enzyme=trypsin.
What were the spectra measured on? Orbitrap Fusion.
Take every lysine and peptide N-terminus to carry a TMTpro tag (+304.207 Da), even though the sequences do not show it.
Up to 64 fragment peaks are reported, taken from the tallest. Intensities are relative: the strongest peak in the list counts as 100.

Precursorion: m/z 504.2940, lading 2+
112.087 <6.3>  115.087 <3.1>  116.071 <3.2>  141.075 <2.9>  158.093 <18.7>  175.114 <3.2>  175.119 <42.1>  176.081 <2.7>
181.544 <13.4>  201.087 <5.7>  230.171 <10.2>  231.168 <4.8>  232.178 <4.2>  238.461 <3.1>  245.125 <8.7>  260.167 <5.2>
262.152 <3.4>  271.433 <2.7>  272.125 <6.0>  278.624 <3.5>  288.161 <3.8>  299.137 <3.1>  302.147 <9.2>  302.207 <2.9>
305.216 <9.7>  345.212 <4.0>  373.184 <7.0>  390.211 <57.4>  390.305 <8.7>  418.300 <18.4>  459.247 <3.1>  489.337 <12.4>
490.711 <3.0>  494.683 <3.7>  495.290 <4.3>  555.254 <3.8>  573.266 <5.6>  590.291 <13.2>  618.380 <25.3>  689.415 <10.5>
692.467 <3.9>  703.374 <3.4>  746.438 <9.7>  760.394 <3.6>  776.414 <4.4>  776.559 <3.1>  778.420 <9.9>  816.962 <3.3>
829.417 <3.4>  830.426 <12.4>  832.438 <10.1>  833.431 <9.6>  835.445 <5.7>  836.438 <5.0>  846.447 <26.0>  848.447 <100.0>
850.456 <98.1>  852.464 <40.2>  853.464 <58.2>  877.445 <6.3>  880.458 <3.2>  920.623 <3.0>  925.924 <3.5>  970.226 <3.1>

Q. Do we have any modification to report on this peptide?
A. No, none to report.

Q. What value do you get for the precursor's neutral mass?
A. Take the m/z, subtract 1.00728, multiply what remains by 2, and you get 1006.573 Da.

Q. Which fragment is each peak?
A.
m/z 175.119: y1+
m/z 262.152: y2+
m/z 390.211: y4+
m/z 590.291: y6+
m/z 418.300: b1+
m/z 489.337: b2+
m/z 618.380: b3+
m/z 689.415: b4+
m/z 746.438: b5+
m/z 158.093: y1-NH3+
m/z 245.125: y2-NH3+
m/z 302.147: y3-NH3+
m/z 373.184: y4-NH3+
m/z 573.266: y6-NH3+
m/z 390.305: a1+
m/z 495.290: p-H2O++
m/z 272.125: internal AEA
m/z 112.087: immonium R-NH3
m/z 305.216: tag ion

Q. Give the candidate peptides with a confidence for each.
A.
#1 IAEAGSR 99%

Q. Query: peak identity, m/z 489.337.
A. The signal at m/z 489.337 is annotated b2+: the first 2 residues (IA), charge 1+.